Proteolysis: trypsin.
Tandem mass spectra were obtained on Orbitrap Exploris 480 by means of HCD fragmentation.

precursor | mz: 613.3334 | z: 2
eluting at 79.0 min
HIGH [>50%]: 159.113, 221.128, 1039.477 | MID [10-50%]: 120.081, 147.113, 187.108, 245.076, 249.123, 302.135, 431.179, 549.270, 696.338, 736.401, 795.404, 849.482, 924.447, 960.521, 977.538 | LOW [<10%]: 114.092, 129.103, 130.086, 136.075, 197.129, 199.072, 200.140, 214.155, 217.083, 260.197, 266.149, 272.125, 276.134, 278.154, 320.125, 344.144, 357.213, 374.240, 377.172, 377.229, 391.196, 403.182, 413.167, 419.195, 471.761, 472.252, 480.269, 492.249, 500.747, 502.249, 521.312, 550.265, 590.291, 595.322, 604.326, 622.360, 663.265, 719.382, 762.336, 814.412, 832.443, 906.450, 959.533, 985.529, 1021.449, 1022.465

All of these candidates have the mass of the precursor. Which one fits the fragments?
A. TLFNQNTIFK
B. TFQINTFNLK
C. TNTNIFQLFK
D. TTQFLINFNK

TFQINTFNLK, option B.

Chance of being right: 0.99
Annotation:
m/z 120.081: F immonium
m/z 129.103: y1-H2O
m/z 130.086: y1-NH3
m/z 147.113: y1
m/z 221.128: a2
m/z 249.123: b2
m/z 260.197: y2
m/z 357.213: y3-NH3
m/z 374.240: y3
m/z 472.252: b4-H2O
m/z 480.269: y8-H2O^2
m/z 521.312: y4
m/z 604.326: prec-H2O^2
m/z 622.360: y5
m/z 736.401: y6
m/z 849.482: y7
m/z 959.533: y8-H2O
m/z 960.521: y8-NH3
m/z 977.538: y8
Probably co-isolated: SVDEVFGDVMK, charge 2, m/z 613.29; its peaks: b2 187.108, y2 278.154, b3 302.135, b4 431.179, y4 492.249, y5 549.270, y6 696.338, y7 795.404, y8 924.447, y9 1039.477